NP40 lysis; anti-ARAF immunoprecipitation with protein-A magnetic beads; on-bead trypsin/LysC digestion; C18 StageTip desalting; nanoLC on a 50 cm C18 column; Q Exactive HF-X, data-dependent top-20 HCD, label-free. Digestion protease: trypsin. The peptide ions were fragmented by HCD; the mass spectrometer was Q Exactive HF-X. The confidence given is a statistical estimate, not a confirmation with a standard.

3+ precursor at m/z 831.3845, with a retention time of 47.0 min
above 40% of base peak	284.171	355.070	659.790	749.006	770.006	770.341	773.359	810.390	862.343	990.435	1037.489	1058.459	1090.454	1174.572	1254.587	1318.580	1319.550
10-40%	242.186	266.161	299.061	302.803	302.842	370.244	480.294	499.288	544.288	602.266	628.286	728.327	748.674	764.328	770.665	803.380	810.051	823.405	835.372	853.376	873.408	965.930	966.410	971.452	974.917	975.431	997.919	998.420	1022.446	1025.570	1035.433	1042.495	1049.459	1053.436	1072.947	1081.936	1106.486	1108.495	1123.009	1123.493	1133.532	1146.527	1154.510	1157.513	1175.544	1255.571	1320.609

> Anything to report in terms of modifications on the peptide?
Yes, the peptide is modified: oxidation on M19.

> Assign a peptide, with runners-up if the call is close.
ALKGQYNFDHPDAFDNDLM[Oxidation]HK
ID confidence: near certain, 99%

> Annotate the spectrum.
m/z 1090.454: y18++
m/z 770.341: y19+++ 13C
m/z 659.790: y11++
m/z 1318.580: y11
m/z 1058.459: y18-CH4SO++
m/z 810.390: precursor-CH4SO+++ 13C
m/z 284.171: y2
m/z 1174.572: b10
m/z 1254.587: b11-NH3
m/z 770.006: y19+++
m/z 1037.489: b9
m/z 773.359: y6
m/z 998.420: y16++ 13C
m/z 370.244: b4
m/z 1106.486: y9
m/z 1042.495: y9-CH4SO
m/z 544.288: y4
m/z 966.410: b17-NH3++
m/z 1022.446: b18-H2O++
m/z 974.917: b17++
m/z 266.161: y2-H2O
m/z 1081.936: y18-NH3++
m/z 997.919: y16++
m/z 1154.510: y19++
m/z 971.452: y8-CH4SO
m/z 728.327: y12++
m/z 810.051: precursor-CH4SO+++
m/z 965.930: b17-H2O++
m/z 1157.513: y10-CH4SO
m/z 602.266: y10-H2O++
m/z 1053.436: y17-NH3++
m/z 480.294: b5-H2O